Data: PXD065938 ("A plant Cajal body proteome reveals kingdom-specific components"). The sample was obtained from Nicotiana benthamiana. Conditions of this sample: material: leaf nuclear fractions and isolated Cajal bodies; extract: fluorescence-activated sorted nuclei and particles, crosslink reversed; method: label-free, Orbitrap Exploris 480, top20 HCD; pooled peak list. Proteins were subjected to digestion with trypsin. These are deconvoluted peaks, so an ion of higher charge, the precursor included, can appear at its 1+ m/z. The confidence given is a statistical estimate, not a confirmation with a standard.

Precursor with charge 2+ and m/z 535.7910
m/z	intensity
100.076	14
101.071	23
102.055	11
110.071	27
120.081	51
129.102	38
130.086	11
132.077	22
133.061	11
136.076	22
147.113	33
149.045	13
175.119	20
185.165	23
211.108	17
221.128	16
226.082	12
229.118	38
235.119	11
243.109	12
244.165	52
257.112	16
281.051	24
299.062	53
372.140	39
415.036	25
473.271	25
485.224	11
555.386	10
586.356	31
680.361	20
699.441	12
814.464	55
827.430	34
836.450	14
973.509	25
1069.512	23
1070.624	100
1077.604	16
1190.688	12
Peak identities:
m/z 147.113: y(1) +K
m/z 244.165: y(2) +P
m/z 473.271: y(5) +SAA
m/z 586.356: y(6) +L
m/z 699.441: y(7) +L
m/z 814.464: y(8) +D
m/z 257.112: b(2) +[Delta:H(2)C(2)]-ET
m/z 372.140: b(3) +D
m/z 485.224: b(4) +L
m/z 129.102: y(1)-H2O
m/z 130.086: y(1)-NH3
m/z 229.118: a(2)
m/z 102.055: E immonium
What it could be:
1) [Delta:H(2)C(2)]-ETDLLSAAPK [highly likely, 85%]
Error: +1.8 ppm; Cleavages seen: 6 of 9; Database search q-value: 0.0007; Neutral mass: 1069.567 Da; Stretches of unproven order: E1-T2, S6-A8